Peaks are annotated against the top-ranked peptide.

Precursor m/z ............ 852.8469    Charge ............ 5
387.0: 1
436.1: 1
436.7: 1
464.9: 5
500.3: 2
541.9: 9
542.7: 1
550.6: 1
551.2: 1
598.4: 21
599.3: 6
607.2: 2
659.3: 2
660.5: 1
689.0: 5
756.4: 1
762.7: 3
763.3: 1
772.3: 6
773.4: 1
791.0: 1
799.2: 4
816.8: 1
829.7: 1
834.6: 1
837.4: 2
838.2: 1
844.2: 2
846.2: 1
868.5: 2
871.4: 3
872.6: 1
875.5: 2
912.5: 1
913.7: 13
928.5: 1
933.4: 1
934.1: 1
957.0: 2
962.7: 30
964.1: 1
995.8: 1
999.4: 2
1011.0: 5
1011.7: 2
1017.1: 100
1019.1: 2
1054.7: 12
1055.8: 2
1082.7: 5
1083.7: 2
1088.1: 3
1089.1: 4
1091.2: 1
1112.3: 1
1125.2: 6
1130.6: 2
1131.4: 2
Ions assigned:
962.7  y24^3
598.4  b10-H2O^2
1054.7  y26^3
772.3  b5
799.2  y20^3
871.4  b6
1088.1  y27^3
872.6  b6 M+1
773.4  b5 M+1
Best candidate: (tmt)-EGDQIVGATIYFDNLQSGEVTQLLNTM(ox)GHHTVGLK(tmt)
Confidence in the match: very likely
Modifications: a TMT 6/10/11-plex tag on the N-terminus, oxidation on M27 and a TMT 6/10/11-plex tag on K35; Molecular formula: C181[13C]8H301N47[15N]2O60S; Theoretical neutral mass: 4259.1938 Da; Precursor mass error: +1.0 ppm; Backbone bonds with an ion: 6 of 34; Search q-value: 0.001; Organism: Homo sapiens; Measured neutral mass: 4259.198 Da

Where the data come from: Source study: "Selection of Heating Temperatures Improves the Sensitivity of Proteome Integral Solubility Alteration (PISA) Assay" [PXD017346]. The material is from Homo sapiens. The study evaluates how the choice of heating temperatures affects the sensitivity of the proteome integral solubility alteration (PISA) thermal shift assay. Human cell line lysate was treated with a ligand (here 10 mM NAD) or control, heated at selected temperatures (52 and 54 °C), and the soluble fractions were compared by TMT-based quantitative proteomics. The sample: material: cell line lysate. The digest was prepared with trypsin. Setup: Orbitrap Fusion, CID. Fragment m/z values are accurate only to about 0.5.